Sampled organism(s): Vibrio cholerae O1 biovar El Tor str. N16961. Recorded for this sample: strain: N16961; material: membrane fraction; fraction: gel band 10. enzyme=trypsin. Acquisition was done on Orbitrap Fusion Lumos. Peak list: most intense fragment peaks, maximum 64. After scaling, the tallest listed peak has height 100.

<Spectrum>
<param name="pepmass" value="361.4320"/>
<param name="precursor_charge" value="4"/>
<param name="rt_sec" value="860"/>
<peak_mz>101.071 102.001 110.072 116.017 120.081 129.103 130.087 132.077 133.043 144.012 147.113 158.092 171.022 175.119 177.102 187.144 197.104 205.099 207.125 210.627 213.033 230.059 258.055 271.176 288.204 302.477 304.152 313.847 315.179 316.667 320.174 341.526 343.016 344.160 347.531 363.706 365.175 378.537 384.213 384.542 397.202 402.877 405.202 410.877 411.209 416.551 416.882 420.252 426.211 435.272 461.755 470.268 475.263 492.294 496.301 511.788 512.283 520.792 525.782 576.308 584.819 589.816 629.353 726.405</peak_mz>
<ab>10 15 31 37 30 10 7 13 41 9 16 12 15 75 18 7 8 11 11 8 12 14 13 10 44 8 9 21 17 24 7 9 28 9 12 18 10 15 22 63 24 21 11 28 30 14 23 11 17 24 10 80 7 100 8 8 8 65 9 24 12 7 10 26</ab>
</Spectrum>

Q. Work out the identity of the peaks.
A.
y1	175.12
y2	288.20
y3	435.27
y4	492.29
y5	629.35
y5^2	315.18
y6	726.41
y6^2	363.71
y8^2	470.27
y8^3	313.85
y9^2	520.79
y9^3	347.53
y10^2	584.82
y1-NH3	158.09
y2-NH3	271.18
y4-NH3	475.26
y8-NH3^2	461.76
y9-H2O^2	511.79
y9-NH3^2	512.28
y10-NH3^2	576.31
b2-NH3	258.06
a1	133.04
GF-CO internal	177.10
GF internal	205.10
imm(Q)	101.07
imm(H)	110.07
imm(F)	120.08

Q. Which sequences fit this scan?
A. C(cam)NQTGRPHGFLR
Est. probability: 0.99
Other candidates: none

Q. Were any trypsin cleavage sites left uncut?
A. None.

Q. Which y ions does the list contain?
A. y1, y2, y3, y4, y5, y6, y8, y9 and y10.

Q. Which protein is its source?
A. Small ribosomal subunit protein uS14 (rpsN, Q9KNZ7), residues 64 to 75.

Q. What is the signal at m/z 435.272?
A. It is y3 at m/z 435.272: the last 3 residues (FLR), charge 1+.